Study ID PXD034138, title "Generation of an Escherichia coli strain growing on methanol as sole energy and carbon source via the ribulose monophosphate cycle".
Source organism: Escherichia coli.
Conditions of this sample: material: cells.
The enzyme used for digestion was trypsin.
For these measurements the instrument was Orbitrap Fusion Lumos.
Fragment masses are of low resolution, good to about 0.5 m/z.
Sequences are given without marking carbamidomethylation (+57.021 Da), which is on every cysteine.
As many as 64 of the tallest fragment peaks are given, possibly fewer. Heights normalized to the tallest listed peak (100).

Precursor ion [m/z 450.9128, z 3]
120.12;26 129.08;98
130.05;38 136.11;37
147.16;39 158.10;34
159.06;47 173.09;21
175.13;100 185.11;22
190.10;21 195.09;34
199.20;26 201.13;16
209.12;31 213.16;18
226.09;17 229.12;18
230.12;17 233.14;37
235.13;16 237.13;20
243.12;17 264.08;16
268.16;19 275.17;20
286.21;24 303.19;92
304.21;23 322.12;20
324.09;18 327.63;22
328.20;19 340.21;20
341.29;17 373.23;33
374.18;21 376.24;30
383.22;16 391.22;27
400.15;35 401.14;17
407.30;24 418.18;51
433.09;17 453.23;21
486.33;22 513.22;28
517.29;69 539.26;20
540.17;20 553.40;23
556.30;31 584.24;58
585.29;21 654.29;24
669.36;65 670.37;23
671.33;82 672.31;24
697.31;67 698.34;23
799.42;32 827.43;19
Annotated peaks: y1 = 175.13, y3 = 303.19, y4 = 418.18, y5 = 517.29, y6 = 654.29, y6 2+ = 327.63, b2 = 286.21, b3 = 400.15, b4 = 513.22, b5 = 584.24, b6 = 697.31, b10 2+ = 553.40, y2-NH3 = 229.12, b6-H2O 2+ = 340.21, b5 isotope = 585.29, b6 isotope = 698.34
First choice: ERNLALHVDGAR
Reliability: confident
Modifications: none | Mass error: +0.1 ppm | Intensity explained: 34% | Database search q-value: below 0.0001 | Observed mass: 1349.717 Da